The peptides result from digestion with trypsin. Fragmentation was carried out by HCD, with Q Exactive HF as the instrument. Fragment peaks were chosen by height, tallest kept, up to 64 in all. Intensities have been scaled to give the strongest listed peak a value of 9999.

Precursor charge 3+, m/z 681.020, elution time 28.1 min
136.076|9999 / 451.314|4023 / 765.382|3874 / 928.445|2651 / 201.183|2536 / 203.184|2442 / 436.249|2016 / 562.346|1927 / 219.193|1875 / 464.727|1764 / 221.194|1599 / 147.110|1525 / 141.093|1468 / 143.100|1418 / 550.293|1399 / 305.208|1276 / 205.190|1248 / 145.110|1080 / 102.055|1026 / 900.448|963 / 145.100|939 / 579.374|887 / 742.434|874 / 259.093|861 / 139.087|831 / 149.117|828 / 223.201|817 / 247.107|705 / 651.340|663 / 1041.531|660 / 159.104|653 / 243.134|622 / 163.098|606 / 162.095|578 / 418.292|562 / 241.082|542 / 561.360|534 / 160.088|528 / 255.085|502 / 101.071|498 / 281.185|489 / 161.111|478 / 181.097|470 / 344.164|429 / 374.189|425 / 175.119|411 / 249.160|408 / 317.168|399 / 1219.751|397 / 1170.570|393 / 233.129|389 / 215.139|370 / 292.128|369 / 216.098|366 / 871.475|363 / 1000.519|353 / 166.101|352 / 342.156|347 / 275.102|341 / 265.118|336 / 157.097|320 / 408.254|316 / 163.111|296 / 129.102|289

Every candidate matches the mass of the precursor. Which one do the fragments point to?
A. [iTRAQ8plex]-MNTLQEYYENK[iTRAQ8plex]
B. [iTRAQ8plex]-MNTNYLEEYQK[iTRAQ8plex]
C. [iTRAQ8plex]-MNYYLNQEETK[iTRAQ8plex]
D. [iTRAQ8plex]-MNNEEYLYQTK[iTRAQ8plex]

B; [iTRAQ8plex]-MNTNYLEEYQK[iTRAQ8plex]. The b and y ions that match come to 4 for A, 12 for B, 3 for C and 3 for D.

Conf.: 99%
Fragment assignments:
Imm-Y	136.076
y(1)	451.314
b(4)	765.382
b(5)	928.445
b(1)	436.249
y(2)-NH3	562.346
b(2)	550.293
tag ion	305.208
Imm-E	102.055
a(5)	900.448
y(2)	579.374
y(3)	742.434
internal EE	259.093
b(3)	651.340
b(6)	1041.531
internal LE	243.134
internal EE-H2O	241.082
y(2)-H2O	561.360
Imm-Q	101.071
b(7)	1170.570
internal LE-CO	215.139
internal YQ	292.128
internal NT	216.098
y(4)	871.475
y(5)	1000.519
a(1)	408.254